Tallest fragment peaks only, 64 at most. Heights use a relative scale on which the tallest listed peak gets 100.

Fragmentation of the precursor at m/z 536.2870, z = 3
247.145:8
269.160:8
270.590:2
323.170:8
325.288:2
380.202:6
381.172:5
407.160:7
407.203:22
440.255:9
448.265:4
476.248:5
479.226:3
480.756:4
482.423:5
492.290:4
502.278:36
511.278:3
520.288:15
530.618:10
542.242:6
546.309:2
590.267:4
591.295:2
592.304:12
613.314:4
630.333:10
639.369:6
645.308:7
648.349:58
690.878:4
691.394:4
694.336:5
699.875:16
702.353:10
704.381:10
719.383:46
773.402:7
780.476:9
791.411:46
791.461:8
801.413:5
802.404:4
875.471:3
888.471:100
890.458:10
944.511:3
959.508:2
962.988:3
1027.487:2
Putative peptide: AHPTLQAPSLEDVTK
ID confidence: almost certain
Elemental formula: C70H115N19O24
Theoretical neutral mass: 1605.8362 Da
Precursor mass error: +1.8 ppm
Backbone bonds with an ion: 8 of 14
Observed mass: 1605.839 Da
Ion assignments: b4 = 407.203, a5 = 492.290, b5-H2O = 502.278, b5 = 520.288, p-NH3+++ = 530.618, int. PSLED = 542.242, y5 = 591.295, y11-NH3++ = 592.304, b6-H2O = 630.333, b6 = 648.349, y13-H2O++ = 690.878, y13++ = 699.875, b7-NH3 = 702.353, y6 = 704.381, b7 = 719.383, y7-H2O = 773.402, y7 = 791.411, y8 = 888.471, y9 = 959.508

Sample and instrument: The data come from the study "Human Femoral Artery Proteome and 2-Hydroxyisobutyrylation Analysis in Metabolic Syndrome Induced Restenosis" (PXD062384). The sample was prepared from Homo sapiens. The digesting enzyme was trypsin. The data come from timsTOF Pro. Charge deconvolution was applied to those fragments whose charge was readable.